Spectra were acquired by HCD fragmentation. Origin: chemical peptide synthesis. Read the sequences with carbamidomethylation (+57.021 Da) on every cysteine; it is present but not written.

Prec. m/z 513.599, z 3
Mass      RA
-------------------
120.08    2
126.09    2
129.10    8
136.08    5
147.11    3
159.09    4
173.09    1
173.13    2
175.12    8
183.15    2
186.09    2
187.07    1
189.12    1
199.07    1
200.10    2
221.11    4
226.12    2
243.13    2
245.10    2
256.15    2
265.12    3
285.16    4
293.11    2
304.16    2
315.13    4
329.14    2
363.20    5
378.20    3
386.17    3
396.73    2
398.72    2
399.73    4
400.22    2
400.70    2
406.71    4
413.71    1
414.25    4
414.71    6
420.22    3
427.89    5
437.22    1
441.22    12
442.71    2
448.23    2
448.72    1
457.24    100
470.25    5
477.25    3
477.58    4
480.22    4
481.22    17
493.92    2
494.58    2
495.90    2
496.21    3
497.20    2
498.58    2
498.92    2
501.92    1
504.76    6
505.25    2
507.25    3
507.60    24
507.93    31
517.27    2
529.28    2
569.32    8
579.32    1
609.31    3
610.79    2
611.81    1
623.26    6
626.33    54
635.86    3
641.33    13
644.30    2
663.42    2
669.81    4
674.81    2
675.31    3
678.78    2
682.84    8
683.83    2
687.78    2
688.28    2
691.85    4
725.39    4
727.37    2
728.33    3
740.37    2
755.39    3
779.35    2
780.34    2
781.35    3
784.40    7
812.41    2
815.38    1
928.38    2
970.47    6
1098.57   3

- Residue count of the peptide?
  13 residues in total.

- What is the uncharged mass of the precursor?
  With 1.00728 as the proton mass, (m/z − 1.00728) × 3 = 1537.775 Da.

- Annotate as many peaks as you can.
  175.12 = y1 +R, 304.16 = y2 +E, 441.22 = y3 +H, 221.11 = y3++, 569.32 = y4 +K, 285.16 = y4++, 755.39 = y5 +W, 378.20 = y5++, 812.41 = y6 +G, 406.71 = y6++, 457.24 = y7++ +T, 691.85 = y12++, 414.25 = b4, 256.15 = b5++ +P, 626.33 = b6 +D, 727.37 = b7 +T, 784.40 = b8 +G, 970.47 = b9 +W, 1098.57 = b10 +K, 682.84 = b12++ +HE, 448.23 = y7-H2O++, 448.72 = y7-NH3++, 507.60 = precursor-H2O+++, 507.93 = precursor-NH3+++, 159.09 = immonium W

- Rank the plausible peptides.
    RGSLPDTGWKHER: secure, 99%